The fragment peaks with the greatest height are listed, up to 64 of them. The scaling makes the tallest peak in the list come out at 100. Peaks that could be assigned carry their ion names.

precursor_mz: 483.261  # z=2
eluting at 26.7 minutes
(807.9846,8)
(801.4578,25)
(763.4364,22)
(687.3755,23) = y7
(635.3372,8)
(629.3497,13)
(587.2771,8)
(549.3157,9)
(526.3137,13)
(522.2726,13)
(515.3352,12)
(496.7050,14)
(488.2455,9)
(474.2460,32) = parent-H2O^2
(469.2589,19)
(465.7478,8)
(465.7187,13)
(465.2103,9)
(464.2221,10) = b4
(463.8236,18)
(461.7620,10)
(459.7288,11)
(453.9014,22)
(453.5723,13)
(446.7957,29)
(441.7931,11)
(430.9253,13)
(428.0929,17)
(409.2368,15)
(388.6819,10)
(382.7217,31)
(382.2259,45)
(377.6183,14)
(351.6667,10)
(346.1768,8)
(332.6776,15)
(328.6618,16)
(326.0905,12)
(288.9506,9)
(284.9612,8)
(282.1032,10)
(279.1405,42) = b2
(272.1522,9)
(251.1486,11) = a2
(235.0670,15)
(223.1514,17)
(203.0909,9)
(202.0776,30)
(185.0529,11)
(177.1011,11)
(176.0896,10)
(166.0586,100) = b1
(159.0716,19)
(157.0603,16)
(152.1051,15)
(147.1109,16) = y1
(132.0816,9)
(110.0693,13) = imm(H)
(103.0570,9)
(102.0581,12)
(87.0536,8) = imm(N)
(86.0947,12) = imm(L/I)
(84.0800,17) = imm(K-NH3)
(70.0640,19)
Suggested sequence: (fo)-HIANLAGNK
Confidence: fairly confident
Also possible: none in contention
PTMs: formylation on the N-terminus; Intensity explained: 27%; Cleavages seen: 4 of 8; Protein: phosphopyruvate hydratase (L484_001983, W9R689); Location: 138-146; Observed mass: 964.507 Da; Residues whose order the peaks leave open: A3-N4, L5-N8

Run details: Sample organism: Morus alba. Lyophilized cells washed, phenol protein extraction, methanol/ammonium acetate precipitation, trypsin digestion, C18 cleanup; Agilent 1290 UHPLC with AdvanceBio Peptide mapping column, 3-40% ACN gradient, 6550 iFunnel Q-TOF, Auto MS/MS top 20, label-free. Sample details: material: suspension culture cells; extract: total protein, phenol extraction, tryptic digest; time: 72 h. The peptides result from digestion with trypsin. The instrument was 6550 iFunnel Q-TOF LC/MS, and the fragmentation method was CID.